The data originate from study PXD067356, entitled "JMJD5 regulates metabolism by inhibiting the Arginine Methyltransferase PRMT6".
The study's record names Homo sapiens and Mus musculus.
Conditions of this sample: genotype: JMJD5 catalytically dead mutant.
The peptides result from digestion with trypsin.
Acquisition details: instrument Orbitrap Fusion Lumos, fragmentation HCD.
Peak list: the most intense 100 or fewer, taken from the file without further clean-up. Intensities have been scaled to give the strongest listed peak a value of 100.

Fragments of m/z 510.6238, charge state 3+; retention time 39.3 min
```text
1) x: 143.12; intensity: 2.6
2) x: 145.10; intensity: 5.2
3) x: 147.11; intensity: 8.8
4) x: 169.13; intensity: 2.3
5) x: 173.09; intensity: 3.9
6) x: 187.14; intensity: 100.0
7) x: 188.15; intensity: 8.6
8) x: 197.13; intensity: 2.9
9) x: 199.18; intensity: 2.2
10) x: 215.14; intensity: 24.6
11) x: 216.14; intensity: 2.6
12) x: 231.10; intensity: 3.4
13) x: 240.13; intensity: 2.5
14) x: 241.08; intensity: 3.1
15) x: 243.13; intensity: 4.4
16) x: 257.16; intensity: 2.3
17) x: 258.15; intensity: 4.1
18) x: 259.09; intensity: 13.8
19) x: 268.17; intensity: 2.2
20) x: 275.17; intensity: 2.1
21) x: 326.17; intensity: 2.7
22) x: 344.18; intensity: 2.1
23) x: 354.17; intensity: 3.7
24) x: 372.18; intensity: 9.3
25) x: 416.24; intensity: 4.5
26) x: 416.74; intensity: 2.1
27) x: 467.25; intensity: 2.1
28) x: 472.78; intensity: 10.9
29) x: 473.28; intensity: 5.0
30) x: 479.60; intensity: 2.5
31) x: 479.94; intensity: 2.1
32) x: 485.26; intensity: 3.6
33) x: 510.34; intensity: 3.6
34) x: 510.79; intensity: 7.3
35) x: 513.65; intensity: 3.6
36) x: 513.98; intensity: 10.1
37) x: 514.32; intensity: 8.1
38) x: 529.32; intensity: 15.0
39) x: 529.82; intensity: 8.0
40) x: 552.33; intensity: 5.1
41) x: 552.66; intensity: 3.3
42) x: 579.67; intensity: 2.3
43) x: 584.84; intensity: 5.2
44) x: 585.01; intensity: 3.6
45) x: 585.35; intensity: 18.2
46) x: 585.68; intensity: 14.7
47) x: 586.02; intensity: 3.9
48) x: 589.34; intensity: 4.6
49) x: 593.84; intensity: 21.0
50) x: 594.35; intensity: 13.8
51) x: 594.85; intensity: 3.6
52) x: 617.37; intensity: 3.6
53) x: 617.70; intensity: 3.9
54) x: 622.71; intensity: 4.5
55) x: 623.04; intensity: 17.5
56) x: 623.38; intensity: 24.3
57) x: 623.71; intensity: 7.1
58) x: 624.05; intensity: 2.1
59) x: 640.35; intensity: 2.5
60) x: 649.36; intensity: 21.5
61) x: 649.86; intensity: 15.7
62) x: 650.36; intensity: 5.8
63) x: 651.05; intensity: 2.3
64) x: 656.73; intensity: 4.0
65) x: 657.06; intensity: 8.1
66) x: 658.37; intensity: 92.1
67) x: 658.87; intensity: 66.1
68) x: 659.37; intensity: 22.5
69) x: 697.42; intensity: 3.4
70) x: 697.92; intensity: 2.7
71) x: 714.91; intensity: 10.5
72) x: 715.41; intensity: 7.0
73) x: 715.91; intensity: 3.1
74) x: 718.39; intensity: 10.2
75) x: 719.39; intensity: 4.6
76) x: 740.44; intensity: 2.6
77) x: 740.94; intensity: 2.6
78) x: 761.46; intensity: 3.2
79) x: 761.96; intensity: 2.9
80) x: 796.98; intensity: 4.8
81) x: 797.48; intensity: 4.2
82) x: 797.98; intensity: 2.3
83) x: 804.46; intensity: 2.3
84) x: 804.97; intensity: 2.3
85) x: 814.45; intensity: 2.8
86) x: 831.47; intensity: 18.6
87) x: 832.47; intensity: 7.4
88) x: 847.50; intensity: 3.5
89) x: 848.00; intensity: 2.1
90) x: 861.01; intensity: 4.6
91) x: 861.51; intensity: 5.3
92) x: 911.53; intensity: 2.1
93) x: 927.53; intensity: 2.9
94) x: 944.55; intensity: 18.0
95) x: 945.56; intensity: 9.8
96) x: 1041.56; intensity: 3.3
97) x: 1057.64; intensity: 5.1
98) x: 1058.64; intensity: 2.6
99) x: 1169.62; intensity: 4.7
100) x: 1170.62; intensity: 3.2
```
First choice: TLEEILLERASQK
P(correct): 99%
Could also be: nothing close
Modifications: none; Chemical formula: C66H116N18O23; Precursor mass error: +2.3 ppm; Matched intensity: 71%; Order taken from the database: R9-A10
Marked peaks: {"147.11": "y1", "173.09": "y3-NH3++", "187.14": "a2", "188.15": "a2 isotope", "197.13": "b2-H2O", "215.14": "b2", "216.14": "b2 isotope", "231.10": "int. EE-CO", "241.08": "int. EE-H2O", "243.13": "int. LE", "257.16": "y2-H2O", "258.15": "y2-NH3", "259.09": "int. EE", "275.17": "y2", "326.17": "b3-H2O", "344.18": "b3", "354.17": "int. LEE-H2O", "372.18": "int. LEE", "416.24": "y7++", "416.74": "y7++ isotope", "472.78": "y8++", "473.28": "y8++ isotope", "485.26": "int. LEEI", "529.32": "y9++", "529.82": "y9++ isotope", "584.84": "b10++", "589.34": "y5", "593.84": "y10++", "594.35": "y10++ isotope", "594.85": "y10++ 2nd isotope", "649.36": "y11-H2O++", "649.86": "y11-H2O++ isotope", "650.36": "y11-H2O++ 2nd isotope", "658.37": "y11++", "658.87": "y11++ isotope", "659.37": "y11++ 2nd isotope", "714.91": "y12++", "715.41": "y12++ isotope", "715.91": "y12++ 2nd isotope", "718.39": "y6", "719.39": "y6 isotope", "814.45": "y7-NH3", "831.47": "y7", "832.47": "y7 isotope", "927.53": "y8-NH3", "944.55": "y8", "945.56": "y8 isotope", "1057.64": "y9", "1058.64": "y9 isotope"}